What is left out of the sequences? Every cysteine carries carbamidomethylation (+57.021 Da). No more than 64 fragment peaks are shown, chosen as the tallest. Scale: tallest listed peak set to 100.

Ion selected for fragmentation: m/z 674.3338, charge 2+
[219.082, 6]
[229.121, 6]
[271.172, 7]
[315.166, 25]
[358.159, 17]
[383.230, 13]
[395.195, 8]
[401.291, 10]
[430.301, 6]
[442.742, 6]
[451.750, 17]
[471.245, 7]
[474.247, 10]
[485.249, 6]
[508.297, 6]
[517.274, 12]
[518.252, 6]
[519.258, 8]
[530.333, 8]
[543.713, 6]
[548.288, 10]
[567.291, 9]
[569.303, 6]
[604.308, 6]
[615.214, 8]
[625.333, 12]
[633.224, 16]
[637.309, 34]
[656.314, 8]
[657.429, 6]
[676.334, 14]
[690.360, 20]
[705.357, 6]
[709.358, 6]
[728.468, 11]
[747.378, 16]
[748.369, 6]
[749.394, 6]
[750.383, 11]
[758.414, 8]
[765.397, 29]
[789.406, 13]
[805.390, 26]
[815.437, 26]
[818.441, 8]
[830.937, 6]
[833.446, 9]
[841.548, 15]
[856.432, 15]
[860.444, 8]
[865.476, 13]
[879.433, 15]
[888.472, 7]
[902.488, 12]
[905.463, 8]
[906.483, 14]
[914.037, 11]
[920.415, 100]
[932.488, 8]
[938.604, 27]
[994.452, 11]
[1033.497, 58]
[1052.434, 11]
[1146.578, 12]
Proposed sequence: SNLLDDCEIIR 0.99
Modifications: only the fixed ones | Molecular formula: C55H94N16O21S | Monoisotopic mass: 1346.6500 Da | Error: +2.2 ppm | Intensity explained: 31% | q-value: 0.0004 | Precursor neutral mass: 1346.653 Da | Residues whose order the peaks leave open: S1-N2, I9-R11
Assignments: y3 (401.291); y4 (530.333); y5 (690.360); y6 (805.390); y7 (920.415); y8 (1033.497); y9 (1146.578); b3 (315.166); y2-NH3 (271.172)

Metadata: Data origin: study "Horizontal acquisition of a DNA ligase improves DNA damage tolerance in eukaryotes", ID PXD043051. Sampled organism(s): Adineta vaga. Conditions of this sample: material: whole animal soluble protein extract. Peptides were produced with trypsin as the protease. MS/MS acquired on timsTOF Pro.